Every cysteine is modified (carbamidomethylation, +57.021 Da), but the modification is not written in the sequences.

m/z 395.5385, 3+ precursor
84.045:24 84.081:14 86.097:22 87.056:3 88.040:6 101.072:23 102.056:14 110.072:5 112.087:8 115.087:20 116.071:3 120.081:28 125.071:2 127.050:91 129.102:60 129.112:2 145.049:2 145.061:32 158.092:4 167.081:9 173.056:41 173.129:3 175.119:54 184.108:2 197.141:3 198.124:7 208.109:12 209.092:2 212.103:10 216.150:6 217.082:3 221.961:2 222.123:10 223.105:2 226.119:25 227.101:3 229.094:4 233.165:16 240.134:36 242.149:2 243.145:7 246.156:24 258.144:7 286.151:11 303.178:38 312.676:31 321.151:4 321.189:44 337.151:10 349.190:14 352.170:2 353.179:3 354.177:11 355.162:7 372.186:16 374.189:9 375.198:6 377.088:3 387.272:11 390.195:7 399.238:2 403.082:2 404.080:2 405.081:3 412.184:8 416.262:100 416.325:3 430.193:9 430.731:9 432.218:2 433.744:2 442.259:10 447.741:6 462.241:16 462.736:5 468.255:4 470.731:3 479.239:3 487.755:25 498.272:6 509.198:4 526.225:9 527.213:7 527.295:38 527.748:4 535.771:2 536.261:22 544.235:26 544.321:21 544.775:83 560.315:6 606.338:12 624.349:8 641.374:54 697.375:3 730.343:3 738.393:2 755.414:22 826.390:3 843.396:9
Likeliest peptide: GDEKNPQLQR
Match probability: 99%
Calculated monoisotopic mass: 1183.5945 Da; Mass error: -0.7 ppm; Share of listed intensity explained: 57%; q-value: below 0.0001; Organism: Frankia alni
Peak identities: 175.119: y1, 303.178: y2, 416.262: y3, 544.321: y4, 641.374: y5, 321.189: y5++, 755.414: y6, 442.259: y7++, 173.056: b2, 430.193: b4, 544.235: b5, 321.151: b6++, 158.092: y1-NH3, 286.151: y2-NH3, 399.238: y3-NH3, 527.295: y4-NH3, 624.349: y5-NH3, 312.676: y5-NH3++, 738.393: y6-NH3, 433.744: y7-NH3++, 498.272: y8-NH3++, 412.184: b4-H2O, 526.225: b5-H2O, 527.213: b5-NH3, 145.061: a2, 184.108: int NP-CO, 198.124: int PQ-CO, 212.103: int NP, 226.119: int PQ, 240.134: int EK-H2O, 242.149: int QL, 243.145: int KN, 258.144: int EK, 354.177: int EKN-H2O, 372.186: int EKN, 468.255: int KNPQ, 84.045: Imm-E-H2O, 84.081: Imm-K-NH3, 86.097: Imm-L/I, 87.056: Imm-N, 88.040: Imm-D, 101.072: Imm-Q, 102.056: Imm-E, 112.087: Imm-R-NH3, 129.112: Imm-R

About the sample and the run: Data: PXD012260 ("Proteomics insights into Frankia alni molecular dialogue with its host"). Source species: Frankia alni ACN14a. Conditions of this sample: strain: ACN14a. Enzyme used for proteolysis: trypsin. The instrument was Q Exactive.